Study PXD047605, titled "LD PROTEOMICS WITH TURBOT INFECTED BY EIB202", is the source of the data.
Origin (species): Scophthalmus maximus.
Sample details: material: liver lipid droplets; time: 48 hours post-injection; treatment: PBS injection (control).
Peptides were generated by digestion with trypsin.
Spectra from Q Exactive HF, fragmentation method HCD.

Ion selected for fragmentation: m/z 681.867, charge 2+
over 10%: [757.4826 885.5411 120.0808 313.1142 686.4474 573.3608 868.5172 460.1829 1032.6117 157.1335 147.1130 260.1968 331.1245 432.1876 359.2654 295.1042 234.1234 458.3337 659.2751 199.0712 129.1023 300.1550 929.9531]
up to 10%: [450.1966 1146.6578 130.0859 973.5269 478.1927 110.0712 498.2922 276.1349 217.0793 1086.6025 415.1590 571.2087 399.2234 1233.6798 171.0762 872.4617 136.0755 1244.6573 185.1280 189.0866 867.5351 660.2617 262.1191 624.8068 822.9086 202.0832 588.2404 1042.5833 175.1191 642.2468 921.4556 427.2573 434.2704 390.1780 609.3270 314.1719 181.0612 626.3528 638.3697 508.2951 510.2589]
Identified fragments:
| m/z | ion |
|---|---|
| 147.1130 | y1 +K |
| 260.1968 | y2 +L |
| 359.2654 | y3 +V |
| 458.3337 | y4 +V |
| 573.3608 | y5 +D |
| 686.4474 | y6 +I |
| 757.4826 | y7 +A |
| 885.5411 | y8 +Q |
| 1032.6117 | y9 +F |
| 1146.6578 | y10 +N |
| 1233.6798 | y11 +S |
| 217.0793 | b2 +ES |
| 331.1245 | b3 +N |
| 478.1927 | b4 +F |
| 129.1023 | y1-H2O |
| 130.0859 | y1-NH3 |
| 867.5351 | y8-H2O |
| 868.5172 | y8-NH3 |
| 434.2704 | y8-H2O++ |
| 508.2951 | y9-NH3++ |
| 199.0712 | b2-H2O |
| 313.1142 | b3-H2O |
| 460.1829 | b4-H2O |
| 588.2404 | b5-H2O |
| 659.2751 | b6-H2O |
| 660.2617 | b6-NH3 |
| 189.0866 | a2 |
| 450.1966 | a4 |
| 157.1335 | internal AI-CO |
| 185.1280 | internal AI |
| 202.0832 | internal SN |
| 234.1234 | internal NF-CO |
| 262.1191 | internal NF |
| 276.1349 | internal FQ |
| 300.1550 | internal AID |
| 314.1719 | internal DVV |
| 390.1780 | internal NFQ |
| 399.2234 | internal AIDV |
| 427.2573 | internal IDVV |
| 120.0808 | immonium F |
Sequence: ESNFQAIDVVLK (very high, 99%)
Monoisotopic mass: 1361.7191 Da
Share of listed intensity explained: 80%
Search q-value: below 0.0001